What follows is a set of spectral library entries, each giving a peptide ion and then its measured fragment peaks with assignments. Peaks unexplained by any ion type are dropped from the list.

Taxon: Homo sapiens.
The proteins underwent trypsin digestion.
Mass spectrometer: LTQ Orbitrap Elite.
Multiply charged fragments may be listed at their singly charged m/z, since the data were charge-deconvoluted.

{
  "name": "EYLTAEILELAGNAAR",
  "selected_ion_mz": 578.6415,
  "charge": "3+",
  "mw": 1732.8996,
  "peaks": {"136.08": [42, "immonium Y"], "175.12": [91, "y1+"], "185.13": [32, "internal-LA"], "197.13": [50, "internal-LT-H2O"], "201.09": [32, "internal-AE"], "215.14": [97, "internal-LT"], "243.14": [113, "internal-EI"], "265.12": [147, "a2+"], "275.10": [37, "b2-H2O+"], "293.11": [86, "b2+"], "317.19": [47, "y3+"], "356.22": [40, "internal-EIL"], "388.19": [41, "b3-H2O+"], "415.22": [90, "internal-LTAE"], "427.25": [32, "internal-AEIL"], "431.24": [138, "y4+"], "471.23": [96, "y5-NH3+"], "488.26": [999, "y5+"], "542.27": [83, "y6-NH3+"], "559.29": [939, "y6+"], "672.38": [479, "y7+"], "689.32": [138, "b6-H2O+"], "707.32": [146, "b6+"], "783.42": [30, "y8-H2O+"], "801.42": [250, "y8+"], "802.41": [222, "b7-H2O+"], "820.41": [167, "b7+"], "933.49": [36, "b8+"], "1027.59": [29, "y10+"], "1062.54": [65, "b9+"]}
}
Estimated confidence: very high, 99%

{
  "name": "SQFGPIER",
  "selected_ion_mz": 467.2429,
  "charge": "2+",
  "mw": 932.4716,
  "peaks": {"120.08": [45, "immonium F"], "175.12": [74, "y1+"], "188.10": [35, "a2+"], "198.09": [17, "b2-H2O+"], "199.07": [61, "b2-NH3+"], "216.10": [472, "b2+"], "304.16": [32, "y2+"], "359.70": [13, "y6++"], "363.16": [33, "b3+"], "403.16": [13, "b4-NH3+"], "417.24": [15, "y3+"], "458.24": [10, "p-H2O++"], "458.73": [14, "p-NH3++"], "514.30": [223, "y4+"], "554.29": [13, "y5-NH3+"], "571.32": [530, "y5+"], "701.36": [27, "y6-NH3+"], "718.39": [999, "y6+"], "828.44": [54, "y7-H2O+"], "829.42": [106, "y7-NH3+"]}
}
Estimated confidence: very high, 99%

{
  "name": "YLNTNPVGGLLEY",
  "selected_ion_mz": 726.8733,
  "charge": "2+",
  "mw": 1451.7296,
  "peaks": {"136.08": [610, "immonium Y"], "182.08": [540, "y1+"], "228.14": [175, "internal-GGL"], "249.16": [125, "a2+"], "277.16": [117, "b2+"], "293.11": [999, "y2-H2O+"], "311.12": [123, "y2+"], "341.22": [102, "internal-GGLL"], "391.20": [104, "b3+"], "424.26": [134, "internal-PVGGL"], "537.34": [110, "internal-PVGGLL"], "588.28": [79, "b5-H2O+"], "594.32": [61, "y5+"], "606.29": [185, "b5+"], "785.38": [64, "b7-NH3+"], "802.42": [79, "b7+"], "847.46": [266, "y8+"], "898.44": [62, "b9-H2O+"], "899.44": [84, "b9-NH3+"], "916.46": [285, "b9+"], "1011.54": [79, "b10-H2O+"], "1012.52": [165, "b10-NH3+"], "1029.53": [404, "b10+"]}
}
Estimated confidence: very high, 99%

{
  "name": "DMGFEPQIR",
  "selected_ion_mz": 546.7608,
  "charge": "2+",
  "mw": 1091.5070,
  "peaks": {"120.08": [179, "immonium F"], "175.12": [65, "y1+"], "177.10": [99, "internal-GF-CO"], "189.07": [15, "internal-MG"], "205.10": [64, "internal-GF"], "219.08": [613, "a2+"], "226.12": [21, "internal-PQ"], "229.06": [14, "b2-H2O+"], "247.07": [197, "b2+"], "277.12": [18, "internal-FE"], "288.20": [18, "y2+"], "304.10": [234, "b3+"], "334.14": [24, "internal-GFE"], "386.21": [43, "y6-H2O++"], "399.23": [13, "y3-NH3+"], "416.26": [17, "y3+"], "423.17": [27, "a4+"], "451.16": [30, "b4+"], "496.29": [45, "y4-NH3+"], "513.31": [702, "y4+"], "624.35": [42, "y5-H2O+"], "642.36": [346, "y5+"], "789.43": [169, "y6+"], "846.45": [999, "y7+"]}
}
Estimated confidence: very high, 99%